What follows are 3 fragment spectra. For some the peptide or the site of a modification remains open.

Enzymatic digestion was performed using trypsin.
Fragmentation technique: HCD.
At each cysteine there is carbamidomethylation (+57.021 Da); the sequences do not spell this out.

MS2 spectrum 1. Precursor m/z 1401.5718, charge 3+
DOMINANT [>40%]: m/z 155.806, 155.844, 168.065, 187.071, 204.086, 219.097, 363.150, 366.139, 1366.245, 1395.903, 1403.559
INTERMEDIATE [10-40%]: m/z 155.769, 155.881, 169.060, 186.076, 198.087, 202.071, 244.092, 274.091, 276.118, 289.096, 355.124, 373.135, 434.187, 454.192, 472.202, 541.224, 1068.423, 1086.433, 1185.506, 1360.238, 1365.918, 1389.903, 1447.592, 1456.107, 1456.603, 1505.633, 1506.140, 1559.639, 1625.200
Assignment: MVDYHAANQAYQYGPSSGGNGTGGGGGMGDYM[+15.9949]AQEDDWDR picked at isotope +1 [25%] / MVDYHAANQAYQYGPSSGGNGTGGGGGM[+15.9949]GDYMAQEDDWDR picked at isotope +1 [10%] / MVDYHAANQAYQYGP[+15.9949]SSGGNGTGGGGGMGDYMAQEDDWDR picked at isotope +1 [5%]
Matched peaks (top candidate): -

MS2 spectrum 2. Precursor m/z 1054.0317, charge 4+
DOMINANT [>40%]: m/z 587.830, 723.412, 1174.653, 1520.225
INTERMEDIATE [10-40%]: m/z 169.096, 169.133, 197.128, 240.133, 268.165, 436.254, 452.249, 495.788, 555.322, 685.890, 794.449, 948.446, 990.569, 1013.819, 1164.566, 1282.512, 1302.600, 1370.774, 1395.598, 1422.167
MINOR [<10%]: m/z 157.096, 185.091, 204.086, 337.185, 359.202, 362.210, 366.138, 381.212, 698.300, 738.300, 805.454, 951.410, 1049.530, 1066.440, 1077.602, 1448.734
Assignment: GEGDIHENVDTDLPGSLGQSEEKPVPAAPVPSPVAPAPVPSR [90%]
Precursor error: +0.0 ppm; Cleavages seen: 14 of 41
Matched peaks:
157.096 internal PS-CO
169.096 internal PA
169.133 internal PV-CO
185.091 internal PS
197.128 internal PV
240.133 internal PAA
268.165 internal LPG
337.185 internal PAAP
359.202 y_3
362.210 y_7++
381.212 internal PVPS
436.254 internal PVPAA
452.249 internal PSPVA
495.788 y_10++
555.322 y_5
587.830 y_12++
685.890 y_14++
698.300 b_13++
723.412 y_7
738.300 b_7
794.449 y_8
805.454 y_17++
948.446 b_28+++
951.410 b_9
990.569 y_10
1013.819 b_30+++
1049.530 parent-H2O++++
1066.440 b_10
1077.602 y_11
1174.653 y_12
1282.512 b_12
1302.600 b_25++
1370.774 y_14
1395.598 b_13
1422.167 b_28++
1520.225 b_30++

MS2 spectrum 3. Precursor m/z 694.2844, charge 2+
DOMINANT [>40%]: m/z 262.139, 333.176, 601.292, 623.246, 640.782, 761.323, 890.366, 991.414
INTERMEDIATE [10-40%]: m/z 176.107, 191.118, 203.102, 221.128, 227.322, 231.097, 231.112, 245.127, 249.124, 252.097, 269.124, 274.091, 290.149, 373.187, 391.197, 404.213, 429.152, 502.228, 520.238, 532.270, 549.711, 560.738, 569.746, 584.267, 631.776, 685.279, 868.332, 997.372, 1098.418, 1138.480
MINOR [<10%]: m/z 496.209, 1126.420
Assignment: no peptide assigned